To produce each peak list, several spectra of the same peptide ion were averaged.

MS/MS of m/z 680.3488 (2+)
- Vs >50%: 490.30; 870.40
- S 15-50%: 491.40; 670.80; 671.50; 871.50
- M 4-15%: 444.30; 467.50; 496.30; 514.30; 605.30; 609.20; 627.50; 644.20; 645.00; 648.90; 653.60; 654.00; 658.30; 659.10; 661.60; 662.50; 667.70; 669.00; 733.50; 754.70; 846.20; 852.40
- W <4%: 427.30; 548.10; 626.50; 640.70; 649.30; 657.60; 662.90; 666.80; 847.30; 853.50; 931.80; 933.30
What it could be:
  Q[Gln->pyro-Glu]SIDSLKDPAFR [90%]
Molecular formula: C60H94N16O20; Calculated mass: 1358.6830 Da; Intensity explained: 66%; From protein: Eukaryotic translation initiation factor 5B (SPAC56F8.03, Q10251); Protein positions: 1047-1058; Residues the ladder does not order: Q1-D4, P9-R12
Peak identities: 427.30 b4; 467.50 y8 2+; 490.30 y4; 491.40 y4 13C; 496.30 b5-H2O; 514.30 b5; 605.30 y5; 627.50 b6; 671.50 precursor-H2O 2+; 733.50 y6; 852.40 b8-H2O; 870.40 b8; 871.50 b8 13C

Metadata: The sample was obtained from Schizosaccharomyces pombe. The data were collected using CID fragmentation. Expect fragment mass errors of up to 0.5 m/z.